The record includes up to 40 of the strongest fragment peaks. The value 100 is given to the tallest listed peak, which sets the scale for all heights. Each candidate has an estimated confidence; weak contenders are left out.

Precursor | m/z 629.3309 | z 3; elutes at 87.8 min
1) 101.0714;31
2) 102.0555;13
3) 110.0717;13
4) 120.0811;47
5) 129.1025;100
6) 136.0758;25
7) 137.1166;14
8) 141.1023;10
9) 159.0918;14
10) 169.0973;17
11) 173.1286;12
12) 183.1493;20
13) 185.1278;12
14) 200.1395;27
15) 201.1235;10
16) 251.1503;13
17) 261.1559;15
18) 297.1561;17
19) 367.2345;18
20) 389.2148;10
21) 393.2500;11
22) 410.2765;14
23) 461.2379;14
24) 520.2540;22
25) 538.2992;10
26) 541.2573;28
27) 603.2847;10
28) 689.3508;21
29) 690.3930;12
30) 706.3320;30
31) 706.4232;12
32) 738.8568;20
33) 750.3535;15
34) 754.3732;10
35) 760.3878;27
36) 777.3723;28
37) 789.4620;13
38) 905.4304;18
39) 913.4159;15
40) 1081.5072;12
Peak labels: 129.1025: y1-18; 120.0811: imm F; 101.0714: imm Q; 706.3320: y5; 777.3723: y6; 200.1395: b2; 520.2540: y4; 738.8568: y12^2; 905.4304: y7; 297.1561: int(PAQ); 261.1559: y2; 410.2765: b4; 159.0918: imm W; 706.4232: b7; 393.2500: b4-17; 389.2148: y3
Call: AKPIPAQFQQAWMQNK (prob. 0.99)
Modifications: none
Theoretical neutral mass: 1884.9669 Da
Precursor error: +2.1 ppm
Matched intensity: 53%
Backbone bonds with an ion: 9 of 15
Protein: pre-mRNA 3' end processing protein WDR33 (WDR33, Q9C0J8)
Species: Homo sapiens
Residues the ladder does not order: A1-K2, P3-I4, P5-Q7, F8-Q9, N15-K16

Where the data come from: Source organism: Homo sapiens. Sample conditions: material: cells; strain: 143B.TK- and its rho0 derivative (mixed); method: SILAC labelling, Q Exactive; silac mix: rho0 cells versus parental 143B.TK- cells. Fragmentation was done with HCD.